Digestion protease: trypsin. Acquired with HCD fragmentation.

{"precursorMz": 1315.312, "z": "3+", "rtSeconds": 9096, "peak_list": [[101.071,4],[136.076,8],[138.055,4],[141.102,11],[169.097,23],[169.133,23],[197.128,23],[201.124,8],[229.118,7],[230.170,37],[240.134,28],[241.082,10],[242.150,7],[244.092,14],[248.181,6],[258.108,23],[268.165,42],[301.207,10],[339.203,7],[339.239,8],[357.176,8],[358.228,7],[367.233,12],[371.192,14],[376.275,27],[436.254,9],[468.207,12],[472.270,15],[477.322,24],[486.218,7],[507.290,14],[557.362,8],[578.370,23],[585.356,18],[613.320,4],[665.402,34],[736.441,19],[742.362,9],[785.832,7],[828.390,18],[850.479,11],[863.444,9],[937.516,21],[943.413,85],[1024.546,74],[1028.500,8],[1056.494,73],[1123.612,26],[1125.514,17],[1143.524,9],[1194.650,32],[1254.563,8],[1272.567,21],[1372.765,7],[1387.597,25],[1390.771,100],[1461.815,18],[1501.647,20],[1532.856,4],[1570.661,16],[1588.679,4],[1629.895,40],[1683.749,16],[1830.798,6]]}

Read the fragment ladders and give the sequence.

The precursor at m/z 1315.312, charge 3+, has a neutral mass of 3942.914 Da.

Series: y; read from: C-terminus; start: water plus a proton (19.018):
y1 376.275: +357.257 = K(+229.16)
y2 477.322: +101.047 = T
y3 578.370: +101.048 = T
y4 665.402: +87.032 = S
y5 736.441: +71.039 = A
y6 850.479: +114.038 = N
y7 937.516: +87.037 = S
y8 1024.546: +87.030 = S
y9 1123.612: +99.066 = V
y10 1194.650: +71.038 = A
y12 1390.771: +196.121 = a mass that would fit P + V
y13 1461.815: +71.044 = A
y14 1532.856: +71.041 = A
y15 1629.895: +97.039 = P
Remainder from the last y ion to MH+: 2314.03 = a stretch of undetermined residues

Take a proton (1.007) as the start and read the b series from the N-terminus:
b1 301.207: +300.200 = A with the terminal +229.16
b2 358.228: +57.021 = G
b3 472.270: +114.042 = N
b4 585.356: +113.086 = L/I
b5 828.390: +243.034 = Y(+79.97)
b6 943.413: +115.023 = D
b7 1056.494: +113.081 = L/I
b8 1143.524: +87.030 = S
b9 1272.567: +129.043 = E
b10 1387.597: +115.030 = D
b11 1501.647: +114.050 = N
b12 1588.679: +87.032 = S

Across the two ladders, b 1588.679 to the complement of y 1629.895: 726.35 = a stretch of undetermined residues

Combined: (+229.16)-AGNLY(+79.97)DLSEDNS<726.35>PAA<196.121>AVSSNASTTK(+229.16). These steps give only the mass of each gap. L stands for leucine or isoleucine, which have the same mass.

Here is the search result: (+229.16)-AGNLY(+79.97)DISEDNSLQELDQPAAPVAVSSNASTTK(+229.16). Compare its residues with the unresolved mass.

Gap 726.35 -> LQELDQ (726.355)
Gap 196.121 -> PV (196.121)
Calculated mass 3942.914 Da; observed 3942.914 Da.

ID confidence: 0.99
Fragment assignments: y1+ +K(+229.16) = 376.28, y2+ +T = 477.32, y3+ +T = 578.37, y4+ +S = 665.40, y5+ +A = 736.44, y6+ +N = 850.48, y7+ +S = 937.52, y8+ +S = 1024.55, y9+ +V = 1123.61, y10+ +A = 1194.65, y12+ +PV = 1390.77, y13+ +A = 1461.82, y14+ +A = 1532.86, y15+ +P = 1629.90, b1+ +(+229.16)-A = 301.21, b2+ +G = 358.23, b3+ +N = 472.27, b4+ +L = 585.36, b5+ +Y(+79.97) = 828.39, b6+ +D = 943.41, b7+ +I = 1056.49, b8+ +S = 1143.52, b9+ +E = 1272.57, b10+ +D = 1387.60, b11+ +N = 1501.65, b12+ +S = 1588.68, y12-H2O+ = 1372.77, b8-H2O+ = 1125.51, b9-H2O+ = 1254.56, b12-H2O+ = 1570.66, b13-H2O+ = 1683.75, a4+ = 557.36, a7+ = 1028.50, internal PA-CO = 141.10, internal PA = 169.10, internal PV-CO = 169.13, internal PV = 197.13, internal IS = 201.12, internal DI = 229.12, internal PAA = 240.13, internal LQ = 242.15, internal DQ = 244.09, internal QE = 258.11, internal APV = 268.17, internal AAPV = 339.20, internal LDQ = 357.18, internal PVAV = 367.23, internal LQE = 371.19, internal PAAPV = 436.25, internal QELD = 486.22, internal PAAPVA = 507.29, imm(Q) = 101.07, imm(Y) = 136.08, tag ion = 230.17